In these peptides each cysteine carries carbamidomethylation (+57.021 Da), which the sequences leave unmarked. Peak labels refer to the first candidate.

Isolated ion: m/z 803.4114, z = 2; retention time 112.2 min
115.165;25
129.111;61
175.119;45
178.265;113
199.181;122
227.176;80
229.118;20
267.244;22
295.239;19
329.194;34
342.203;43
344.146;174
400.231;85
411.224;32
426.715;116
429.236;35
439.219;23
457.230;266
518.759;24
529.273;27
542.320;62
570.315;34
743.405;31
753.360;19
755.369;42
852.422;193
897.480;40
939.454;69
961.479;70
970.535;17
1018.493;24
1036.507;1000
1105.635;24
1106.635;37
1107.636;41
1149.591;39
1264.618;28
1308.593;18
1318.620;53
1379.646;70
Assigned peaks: 1036.507 -> y9, 457.230 -> b4, 852.422 -> y7, 344.146 -> internal IDD, 199.181 -> a2, 426.715 -> y7 2+, 400.231 -> y3, 227.176 -> b2, 1379.646 -> y12, 939.454 -> y8, 542.320 -> a5, 175.119 -> y1, 342.203 -> b3, 755.369 -> y6, 1149.591 -> y10, 429.236 -> a4, 570.315 -> b5, 1264.618 -> y11, 529.273 -> y4, 1018.493 -> y9-H2O, 518.759 -> y9 2+, 439.219 -> b4-H2O, 229.118 -> internal ID
First choice: LIDDLPSPPEEPQR - high, 99%
Elemental formula: C70H112N18O25
Theoretical neutral mass: 1604.8046 Da
Explained intensity: 80%
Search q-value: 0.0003

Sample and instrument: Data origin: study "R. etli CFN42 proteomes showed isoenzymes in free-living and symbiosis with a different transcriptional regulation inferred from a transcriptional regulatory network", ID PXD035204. Source organism: Rhizobium etli CFN 42. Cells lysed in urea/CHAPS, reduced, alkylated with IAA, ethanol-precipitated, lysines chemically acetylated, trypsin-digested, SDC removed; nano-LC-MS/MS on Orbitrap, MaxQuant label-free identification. Recorded for this sample: strain: CFN42; material: free-living cells; setting: free-living culture; time: 6 h growth; medium: minimal medium with ammonium chloride and succinate. Proteins were subjected to digestion with trypsin. Which instrument and fragmentation? LTQ and HCD.